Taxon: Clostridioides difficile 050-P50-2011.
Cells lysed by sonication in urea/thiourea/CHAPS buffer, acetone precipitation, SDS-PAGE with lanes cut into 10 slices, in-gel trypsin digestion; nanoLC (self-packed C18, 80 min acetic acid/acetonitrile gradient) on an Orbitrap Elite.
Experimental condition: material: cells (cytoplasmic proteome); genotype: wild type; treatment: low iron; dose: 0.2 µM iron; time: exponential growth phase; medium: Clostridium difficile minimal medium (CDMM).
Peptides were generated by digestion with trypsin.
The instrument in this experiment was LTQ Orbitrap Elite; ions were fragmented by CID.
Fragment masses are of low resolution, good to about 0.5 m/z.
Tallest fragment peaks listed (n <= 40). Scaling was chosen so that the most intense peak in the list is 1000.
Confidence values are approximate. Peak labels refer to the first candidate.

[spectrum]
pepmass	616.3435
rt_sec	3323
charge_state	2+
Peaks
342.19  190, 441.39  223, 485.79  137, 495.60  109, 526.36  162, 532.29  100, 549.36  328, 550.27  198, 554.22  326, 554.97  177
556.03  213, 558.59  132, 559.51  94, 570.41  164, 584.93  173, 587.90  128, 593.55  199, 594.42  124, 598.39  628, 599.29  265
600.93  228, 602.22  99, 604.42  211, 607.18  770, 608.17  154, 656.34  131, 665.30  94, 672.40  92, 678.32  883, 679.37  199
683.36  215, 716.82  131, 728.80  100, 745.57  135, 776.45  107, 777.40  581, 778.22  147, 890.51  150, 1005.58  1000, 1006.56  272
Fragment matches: y(5) at 549.36 | y(6) at 678.32 | y(7) at 777.40 | y(8) at 890.51 | y(9) at 1005.58 | b(3) at 342.19 | b(5) at 554.22 | b(6) at 683.36 | y(5)-17 at 532.29 | b(6)-18 at 665.30 | a(5) at 526.36 | prec-18^2 at 607.18 | y(6)+i at 679.37 | y(7)+i at 778.22 | y(9)+i at 1006.56
Top candidate: ILDLVEN[+0.9840]SSIK - high, 90%
Molecular formula: C54H94N12O20
Theoretical neutral mass: 1230.6707 Da
Matched intensity: 55%
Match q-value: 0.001
Precursor neutral mass: 1230.672 Da
Order not fixed by the main ion series: N7-K11